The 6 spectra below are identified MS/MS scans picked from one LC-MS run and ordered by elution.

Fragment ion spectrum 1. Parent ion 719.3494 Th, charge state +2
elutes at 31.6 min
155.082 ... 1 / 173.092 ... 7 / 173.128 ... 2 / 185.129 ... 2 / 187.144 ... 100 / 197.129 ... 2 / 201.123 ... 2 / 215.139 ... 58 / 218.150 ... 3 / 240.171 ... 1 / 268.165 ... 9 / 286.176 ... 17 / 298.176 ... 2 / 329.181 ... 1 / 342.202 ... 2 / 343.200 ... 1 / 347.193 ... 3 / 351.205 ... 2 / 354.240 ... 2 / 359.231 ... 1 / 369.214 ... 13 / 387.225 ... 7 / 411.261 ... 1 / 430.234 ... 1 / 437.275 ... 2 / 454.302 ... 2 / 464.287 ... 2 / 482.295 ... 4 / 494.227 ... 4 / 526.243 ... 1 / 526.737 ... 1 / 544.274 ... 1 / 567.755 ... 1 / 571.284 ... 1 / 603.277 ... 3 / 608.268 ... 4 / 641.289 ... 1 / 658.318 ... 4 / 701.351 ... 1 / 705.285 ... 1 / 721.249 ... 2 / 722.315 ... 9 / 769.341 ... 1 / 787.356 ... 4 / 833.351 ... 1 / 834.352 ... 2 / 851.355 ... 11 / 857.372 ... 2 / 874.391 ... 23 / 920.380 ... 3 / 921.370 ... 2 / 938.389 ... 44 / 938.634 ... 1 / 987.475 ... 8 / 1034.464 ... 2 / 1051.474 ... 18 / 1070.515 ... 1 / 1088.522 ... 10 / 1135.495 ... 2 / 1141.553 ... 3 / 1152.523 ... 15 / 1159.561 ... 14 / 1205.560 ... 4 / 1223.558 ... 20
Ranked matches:
- TLATLSENNM[Oxidation]EAK [99%]
From protein: Large ribosomal subunit protein mL46 (MRPL46, Q9H2W6)
Protein's organism: Homo sapiens
Precursor neutral mass: 1436.684 Da
Peak assignments: 218.150 (y2), 347.193 (y3), 494.227 (y4), 608.268 (y5), 722.315 (y6), 851.355 (y7), 938.389 (y8), 1051.474 (y9), 526.243 (y9²⁺), 1152.523 (y10), 1223.558 (y11), 215.139 (b2), 286.176 (b3), 387.225 (b4), 201.123 (y2-NH3), 329.181 (y3-H2O), 544.274 (y5-CH4SO), 658.318 (y6-CH4SO), 705.285 (y6-NH3), 787.356 (y7-CH4SO), 833.351 (y7-H2O), 874.391 (y8-CH4SO), 920.380 (y8-H2O), 921.370 (y8-NH3), 987.475 (y9-CH4SO), 1088.522 (y10-CH4SO), 1135.495 (y10-NH3), 567.755 (y10-H2O²⁺), 1159.561 (y11-CH4SO), 603.277 (y11-H2O²⁺), 197.129 (b2-H2O), 268.165 (b3-H2O), 369.214 (b4-H2O), 482.295 (b5-H2O), 187.144 (a2), 359.231 (a4), 155.082 (internal-AT-H2O), 173.092 (internal-AT), 185.129 (internal-LA)

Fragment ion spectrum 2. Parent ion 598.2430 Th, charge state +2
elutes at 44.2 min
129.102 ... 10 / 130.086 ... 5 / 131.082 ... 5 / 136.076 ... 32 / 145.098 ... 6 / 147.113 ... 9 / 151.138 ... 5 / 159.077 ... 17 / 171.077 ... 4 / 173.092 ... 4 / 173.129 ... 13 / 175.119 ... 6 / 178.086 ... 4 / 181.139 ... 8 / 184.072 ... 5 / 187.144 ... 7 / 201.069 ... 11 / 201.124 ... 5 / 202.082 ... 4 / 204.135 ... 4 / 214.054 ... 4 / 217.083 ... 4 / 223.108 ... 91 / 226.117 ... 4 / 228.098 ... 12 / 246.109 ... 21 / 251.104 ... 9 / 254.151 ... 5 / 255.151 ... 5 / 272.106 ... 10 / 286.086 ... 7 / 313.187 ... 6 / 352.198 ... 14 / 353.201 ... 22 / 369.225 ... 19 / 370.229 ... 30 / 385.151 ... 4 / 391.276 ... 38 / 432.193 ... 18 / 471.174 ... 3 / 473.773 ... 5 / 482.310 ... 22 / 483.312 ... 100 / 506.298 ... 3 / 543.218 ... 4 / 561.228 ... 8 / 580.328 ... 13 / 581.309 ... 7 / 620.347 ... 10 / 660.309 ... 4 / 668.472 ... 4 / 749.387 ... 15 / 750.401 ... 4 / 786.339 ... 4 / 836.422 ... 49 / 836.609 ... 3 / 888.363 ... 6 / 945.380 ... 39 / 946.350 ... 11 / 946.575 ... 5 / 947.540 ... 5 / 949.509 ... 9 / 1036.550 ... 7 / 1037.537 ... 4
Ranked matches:
- SYGC[+125.0477]VEC[+125.0477]GK [90%]
From protein: Zinc finger and SCAN domain-containing protein 25 (ZSCAN25, Q6NSZ9)
Protein's organism: Homo sapiens
Precursor neutral mass: 1194.471 Da
Peak assignments: 147.113 (y1), 204.135 (y2), 432.193 (y3), 660.309 (y5), 888.363 (y6), 945.380 (y7), 251.104 (b2), 129.102 (y1-H2O), 130.086 (y1-NH3), 223.108 (a2), 136.076 (immonium Y)

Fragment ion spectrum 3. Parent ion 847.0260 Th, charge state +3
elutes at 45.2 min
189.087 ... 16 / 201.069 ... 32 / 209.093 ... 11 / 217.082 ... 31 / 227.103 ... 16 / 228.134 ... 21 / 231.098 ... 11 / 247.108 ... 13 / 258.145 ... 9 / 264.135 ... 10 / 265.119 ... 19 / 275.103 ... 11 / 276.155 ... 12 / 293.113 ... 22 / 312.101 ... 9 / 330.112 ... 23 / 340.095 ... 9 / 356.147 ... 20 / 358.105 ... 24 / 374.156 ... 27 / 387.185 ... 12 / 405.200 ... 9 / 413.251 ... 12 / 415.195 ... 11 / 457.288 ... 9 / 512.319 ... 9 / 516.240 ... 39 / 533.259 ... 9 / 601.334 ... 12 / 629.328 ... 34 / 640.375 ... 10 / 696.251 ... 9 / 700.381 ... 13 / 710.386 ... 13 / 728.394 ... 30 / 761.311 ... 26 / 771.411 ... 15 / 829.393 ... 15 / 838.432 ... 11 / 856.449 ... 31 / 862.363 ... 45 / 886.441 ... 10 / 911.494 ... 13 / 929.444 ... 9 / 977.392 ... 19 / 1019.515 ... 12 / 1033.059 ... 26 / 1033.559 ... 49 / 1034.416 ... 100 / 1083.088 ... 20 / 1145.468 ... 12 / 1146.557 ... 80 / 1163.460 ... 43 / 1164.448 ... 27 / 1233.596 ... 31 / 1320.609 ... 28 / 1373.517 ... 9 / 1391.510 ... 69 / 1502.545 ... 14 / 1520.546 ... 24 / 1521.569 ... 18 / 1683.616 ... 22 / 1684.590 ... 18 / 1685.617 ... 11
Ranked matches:
- TDGK[+114.0429]IVQYEC[+125.0477]EGDTC[+125.0477]QEEK [90%]
From protein: BRCA1-associated protein (BRAP, Q7Z569)
Protein's organism: Homo sapiens
Precursor neutral mass: 2538.056 Da
Peak assignments: 276.155 (y2), 405.200 (y3), 533.259 (y4), 761.311 (y5), 862.363 (y6), 977.392 (y7), 1034.416 (y8), 1163.460 (y9), 1391.510 (y10), 696.251 (y10²⁺), 1520.546 (y11), 1683.616 (y12), 217.082 (b2), 516.240 (b4), 629.328 (b5), 728.394 (b6), 856.449 (b7), 1019.515 (b8), 258.145 (y2-H2O), 387.185 (y3-H2O), 1373.517 (y10-H2O), 1502.545 (y11-H2O), 710.386 (b6-H2O), 838.432 (b7-H2O), 189.087 (a2), 601.334 (a5), 228.134 (internal-VQ), 265.119 (internal-YE-CO), 275.103 (internal-YE-H2O), 293.113 (internal-YE), 312.101 (internal-TC[+125.0477]-H2O), 330.112 (internal-TC[+125.0477]), 340.095 (internal-EC[+125.0477]-H2O), 358.105 (internal-EC[+125.0477]), 413.251 (internal-GK[+114.0429]I), 415.195 (internal-DGK[+114.0429]), 512.319 (internal-GK[+114.0429]IV)

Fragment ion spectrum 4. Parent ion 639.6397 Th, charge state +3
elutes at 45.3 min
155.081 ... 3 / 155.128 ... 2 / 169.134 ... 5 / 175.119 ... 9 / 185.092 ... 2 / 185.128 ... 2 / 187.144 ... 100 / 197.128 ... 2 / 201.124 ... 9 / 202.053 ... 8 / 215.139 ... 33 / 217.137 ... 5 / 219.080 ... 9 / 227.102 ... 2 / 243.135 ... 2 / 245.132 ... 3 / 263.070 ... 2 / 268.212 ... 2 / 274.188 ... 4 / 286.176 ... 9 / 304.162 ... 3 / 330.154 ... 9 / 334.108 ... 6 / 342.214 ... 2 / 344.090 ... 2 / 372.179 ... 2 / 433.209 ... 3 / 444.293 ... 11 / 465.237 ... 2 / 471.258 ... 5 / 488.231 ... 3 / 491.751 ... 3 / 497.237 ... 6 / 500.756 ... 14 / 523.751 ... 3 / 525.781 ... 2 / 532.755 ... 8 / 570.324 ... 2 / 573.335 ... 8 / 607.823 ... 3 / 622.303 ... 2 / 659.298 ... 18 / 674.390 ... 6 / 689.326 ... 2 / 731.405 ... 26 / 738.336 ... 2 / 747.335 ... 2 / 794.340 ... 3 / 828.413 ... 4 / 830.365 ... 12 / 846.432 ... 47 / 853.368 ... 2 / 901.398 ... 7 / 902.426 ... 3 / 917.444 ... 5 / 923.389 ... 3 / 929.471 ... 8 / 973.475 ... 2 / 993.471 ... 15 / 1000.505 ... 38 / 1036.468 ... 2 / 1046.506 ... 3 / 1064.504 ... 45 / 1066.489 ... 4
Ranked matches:
- DLK[GG]VMTDVAGNPEEER [90%]
From protein: SWI/SNF-related matrix-associated actin-dependent regulator of chromatin subfamily D member 3 (SMARCD3, Q6STE5)
Protein's organism: Homo sapiens
Precursor neutral mass: 1915.897 Da
Peak assignments: 175.119 (y1), 304.162 (y2), 433.209 (y3), 659.298 (y5), 330.154 (y5²⁺), 830.365 (y7), 901.398 (y8), 471.258 (b3), 570.324 (b4), 917.444 (b7), 201.124 (a2)

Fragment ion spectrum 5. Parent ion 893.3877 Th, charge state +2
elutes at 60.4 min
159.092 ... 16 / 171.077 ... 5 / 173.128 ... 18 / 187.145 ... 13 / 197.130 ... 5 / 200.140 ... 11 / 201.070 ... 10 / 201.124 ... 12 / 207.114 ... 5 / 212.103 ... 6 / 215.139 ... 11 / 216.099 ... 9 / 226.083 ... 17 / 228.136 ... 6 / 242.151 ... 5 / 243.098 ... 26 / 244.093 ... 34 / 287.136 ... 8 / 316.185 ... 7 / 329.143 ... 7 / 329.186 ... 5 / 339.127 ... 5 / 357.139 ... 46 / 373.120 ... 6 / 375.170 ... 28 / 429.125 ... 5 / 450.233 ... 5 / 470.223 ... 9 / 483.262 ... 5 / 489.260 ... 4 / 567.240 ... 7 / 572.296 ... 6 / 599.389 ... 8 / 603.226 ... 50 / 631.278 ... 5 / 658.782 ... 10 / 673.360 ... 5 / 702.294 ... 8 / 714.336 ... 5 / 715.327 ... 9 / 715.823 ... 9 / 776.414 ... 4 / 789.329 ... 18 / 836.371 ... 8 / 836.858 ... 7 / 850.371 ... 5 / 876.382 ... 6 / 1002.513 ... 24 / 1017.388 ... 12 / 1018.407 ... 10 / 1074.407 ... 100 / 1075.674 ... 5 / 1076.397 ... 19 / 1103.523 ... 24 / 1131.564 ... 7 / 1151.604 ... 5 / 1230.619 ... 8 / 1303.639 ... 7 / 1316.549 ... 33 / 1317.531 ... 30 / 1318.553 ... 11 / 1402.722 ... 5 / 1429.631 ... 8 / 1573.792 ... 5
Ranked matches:
- [+42.0106]-AENLK[+114.0429]GC[+125.0477]SVC[+125.0477]C[+125.0477]K [90%]
From protein: Histone-lysine N-methyltransferase SUV39H1 (SUV39H1, O43463)
Protein's organism: Homo sapiens
Precursor neutral mass: 1784.761 Da
Peak assignments: 375.170 (y2), 603.226 (y3), 702.294 (y4), 789.329 (y5), 1017.388 (y6), 1074.407 (y7), 1316.549 (y8), 658.782 (y8²⁺), 1429.631 (y9), 715.327 (y9²⁺), 836.858 (y11²⁺), 243.098 (b2), 357.139 (b3), 470.223 (b4), 339.127 (b3-H2O), 329.143 (a3), 200.140 (internal-NL-CO), 216.099 (internal-EN-CO), 226.083 (internal-EN-H2O), 228.136 (internal-NL), 244.093 (internal-EN), 373.120 (internal-GC[+125.0477]S), 715.823 (y9²⁺ iso1)

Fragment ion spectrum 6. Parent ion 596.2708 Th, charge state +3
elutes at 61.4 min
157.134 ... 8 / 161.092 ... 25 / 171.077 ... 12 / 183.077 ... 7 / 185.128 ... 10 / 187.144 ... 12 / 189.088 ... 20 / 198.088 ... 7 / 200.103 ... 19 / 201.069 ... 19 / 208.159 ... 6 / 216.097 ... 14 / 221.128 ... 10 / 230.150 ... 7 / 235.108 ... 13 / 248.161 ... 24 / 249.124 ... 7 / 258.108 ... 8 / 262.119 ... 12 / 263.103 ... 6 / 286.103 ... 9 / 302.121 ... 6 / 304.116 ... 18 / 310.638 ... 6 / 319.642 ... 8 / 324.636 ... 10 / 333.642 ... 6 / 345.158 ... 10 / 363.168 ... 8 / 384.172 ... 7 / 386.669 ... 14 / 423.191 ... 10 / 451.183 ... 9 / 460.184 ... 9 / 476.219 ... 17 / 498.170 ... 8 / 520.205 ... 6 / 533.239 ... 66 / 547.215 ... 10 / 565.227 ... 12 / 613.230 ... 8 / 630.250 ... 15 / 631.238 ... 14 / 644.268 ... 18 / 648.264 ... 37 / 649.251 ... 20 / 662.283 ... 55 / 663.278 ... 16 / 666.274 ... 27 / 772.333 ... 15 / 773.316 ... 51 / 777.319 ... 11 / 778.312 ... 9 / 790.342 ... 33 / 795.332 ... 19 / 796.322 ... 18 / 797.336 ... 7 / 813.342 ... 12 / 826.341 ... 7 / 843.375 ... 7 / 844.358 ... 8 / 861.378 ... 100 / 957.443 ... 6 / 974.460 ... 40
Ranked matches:
- TSDFNTFLAQEGC[+125.0477]TK [90%]
From protein: Cysteine and histidine-rich domain-containing protein 1 (CHORDC1, Q9UHD1)
Protein's organism: Homo sapiens
Precursor neutral mass: 1785.791 Da
Peak assignments: 248.161 (y2), 476.219 (y3), 533.239 (y4), 662.283 (y5), 790.342 (y6), 861.378 (y7), 974.460 (y8), 843.375 (y14²⁺), 189.088 (b2), 304.116 (b3), 451.183 (b4), 565.227 (b5), 666.274 (b6), 813.342 (b7), 230.150 (y2-H2O), 644.268 (y5-H2O), 772.333 (y6-H2O), 773.316 (y6-NH3), 386.669 (y6-H2O²⁺), 844.358 (y7-NH3), 957.443 (y8-NH3), 171.077 (b2-H2O), 286.103 (b3-H2O), 547.215 (b5-H2O), 648.264 (b6-H2O), 649.251 (b6-NH3), 795.332 (b7-H2O), 796.322 (b7-NH3), 161.092 (a2), 423.191 (a4), 157.134 (internal-LA-CO), 185.128 (internal-LA), 198.088 (internal-NT-H2O), 200.103 (internal-AQ), 216.097 (internal-NT), 221.128 (internal-TF-CO), 235.108 (internal-DF-CO), 249.124 (internal-TF), 258.108 (internal-QE), 262.119 (internal-FN), 263.103 (internal-DF), 345.158 (internal-FNT-H2O), 363.168 (internal-FNT)

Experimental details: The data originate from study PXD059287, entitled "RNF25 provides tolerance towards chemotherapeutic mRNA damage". The analysed material came from Homo sapiens. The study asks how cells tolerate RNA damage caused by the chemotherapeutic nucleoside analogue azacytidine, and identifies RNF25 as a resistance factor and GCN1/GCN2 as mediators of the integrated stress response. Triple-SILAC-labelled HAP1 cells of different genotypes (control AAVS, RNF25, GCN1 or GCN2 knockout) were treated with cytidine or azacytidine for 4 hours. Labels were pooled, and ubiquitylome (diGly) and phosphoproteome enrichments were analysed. Recorded for this sample: strain: HAP1; material: cells; dose: 5 µM; time: 4 hours; extract: diGly (ubiquitin remnant) peptide enrichment. Protease: trypsin. MS2 spectra: HCD, acquired on Q Exactive Plus.